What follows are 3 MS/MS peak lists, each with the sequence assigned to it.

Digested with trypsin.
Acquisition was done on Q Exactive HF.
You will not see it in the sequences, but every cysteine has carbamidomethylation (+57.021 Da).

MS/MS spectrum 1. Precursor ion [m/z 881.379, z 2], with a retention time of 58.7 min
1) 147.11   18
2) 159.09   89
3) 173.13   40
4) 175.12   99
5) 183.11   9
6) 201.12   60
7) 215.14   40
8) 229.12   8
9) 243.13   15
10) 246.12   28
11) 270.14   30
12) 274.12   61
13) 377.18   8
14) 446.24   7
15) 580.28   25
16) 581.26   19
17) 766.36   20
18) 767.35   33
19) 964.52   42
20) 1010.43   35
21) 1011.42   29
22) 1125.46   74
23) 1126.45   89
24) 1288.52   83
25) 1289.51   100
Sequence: VTSWYDNEWGFSN[Deamidated]R (prob. 95%)
Ion assignments: imm(W) 159.09, a2 173.13, y1 175.12, b2-H2O 183.11, b2 201.12, int. SW-CO 246.12, b3-H2O 270.14, int. SW 274.12, y3 377.18, y5 581.26, y6 767.35, y8 1010.43, y9 1125.46, y10 1288.52, y10 isotope 1289.51

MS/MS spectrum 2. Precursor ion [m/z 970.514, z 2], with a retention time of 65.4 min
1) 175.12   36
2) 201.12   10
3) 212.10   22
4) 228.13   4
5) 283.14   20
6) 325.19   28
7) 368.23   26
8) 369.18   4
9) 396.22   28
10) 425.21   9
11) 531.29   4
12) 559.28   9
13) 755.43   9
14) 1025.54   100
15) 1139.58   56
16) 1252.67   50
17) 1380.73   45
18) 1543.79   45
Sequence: APNLYQLNPNYLLYSR at M+1 (prob. 99%)
Ion assignments: y1 175.12, int. PN 212.10, int. NL 228.13, b3 283.14, int. PNL 325.19, a4 368.23, b4 396.22, y3 425.21, a5 531.29, b5 559.28, y8 1025.54, y9 1139.58, y10 1252.67, y11 1380.73, y12 1543.79

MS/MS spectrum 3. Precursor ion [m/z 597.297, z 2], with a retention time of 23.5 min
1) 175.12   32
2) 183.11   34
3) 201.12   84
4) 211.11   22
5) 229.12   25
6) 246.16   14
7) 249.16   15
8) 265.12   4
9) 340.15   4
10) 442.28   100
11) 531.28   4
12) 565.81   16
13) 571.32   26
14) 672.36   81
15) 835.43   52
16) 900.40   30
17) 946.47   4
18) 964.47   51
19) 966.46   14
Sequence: EVEYTEPAVR at M+1 (prob. 99%)
Ion assignments: y1 175.12, a2 201.12, b2-H2O 211.11, b2 229.12, int. YT 265.12, b3-H2O 340.15, y4 442.28, y5 571.32, y6 672.36, y7 835.43, y8-H2O 946.47, y8 964.47